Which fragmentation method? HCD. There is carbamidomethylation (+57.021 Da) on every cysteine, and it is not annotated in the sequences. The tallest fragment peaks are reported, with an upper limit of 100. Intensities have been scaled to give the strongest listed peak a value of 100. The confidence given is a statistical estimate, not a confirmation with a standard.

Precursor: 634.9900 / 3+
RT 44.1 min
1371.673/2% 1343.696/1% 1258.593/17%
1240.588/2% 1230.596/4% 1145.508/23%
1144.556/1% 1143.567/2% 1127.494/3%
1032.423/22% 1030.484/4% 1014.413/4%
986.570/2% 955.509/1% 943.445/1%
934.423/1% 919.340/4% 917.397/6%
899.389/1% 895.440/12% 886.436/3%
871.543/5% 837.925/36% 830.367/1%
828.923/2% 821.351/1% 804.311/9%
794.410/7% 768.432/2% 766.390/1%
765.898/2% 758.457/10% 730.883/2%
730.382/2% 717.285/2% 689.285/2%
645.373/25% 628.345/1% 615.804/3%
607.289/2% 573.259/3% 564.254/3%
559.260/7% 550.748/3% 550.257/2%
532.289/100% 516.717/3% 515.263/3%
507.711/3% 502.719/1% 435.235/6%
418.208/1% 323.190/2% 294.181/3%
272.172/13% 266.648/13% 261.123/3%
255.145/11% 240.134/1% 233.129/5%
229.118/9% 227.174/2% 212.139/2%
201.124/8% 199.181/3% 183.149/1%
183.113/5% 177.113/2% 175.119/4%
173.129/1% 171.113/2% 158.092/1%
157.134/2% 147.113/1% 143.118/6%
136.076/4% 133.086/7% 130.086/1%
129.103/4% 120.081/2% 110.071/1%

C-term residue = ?
Arginine (R).

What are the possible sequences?
LDSGASRDDDLLLPYPR (confidence 99%)

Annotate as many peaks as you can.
{"Y immonium": 136.076, "y1-NH3": 158.092, "y1": 175.119, "int(LL-CO)": 199.181, "a2": 201.124, "int(LL)": 227.174, "b2": 229.118, "int(PY-CO)": 233.129, "y2-NH3": 255.145, "int(PY)": 261.123, "y4++": 266.648, "y2": 272.172, "y5++": 323.190, "y3-NH3": 418.208, "y3": 435.235, "b10-H2O++": 507.711, "y4-NH3": 515.263, "b10++": 516.717, "y4": 532.289, "b11-H2O++": 564.254, "b11++": 573.259, "y5-NH3": 628.345, "y5": 645.373, "y12++": 730.382, "y12++ 13C": 730.883, "y6": 758.457, "y13++": 765.898, "y14++": 794.410, "y15-H2O++": 828.923, "y15++": 837.925, "y7": 871.543, "y16-H2O++": 886.436, "y16++": 895.440, "b9-H2O": 899.389, "b9": 917.397, "y8": 986.570, "b10-H2O": 1014.413, "b10": 1032.423, "b11-H2O": 1127.494, "b11": 1145.508, "a12": 1230.596, "b12-H2O": 1240.588, "b12": 1258.593, "b13": 1371.673}

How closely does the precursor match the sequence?
The error is -0.1 ppm, given a calculated m/z of 634.9900.

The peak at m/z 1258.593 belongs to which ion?
The signal at m/z 1258.593 is annotated b12: the first 12 residues (LDSGASRDDDLL), charge 1+.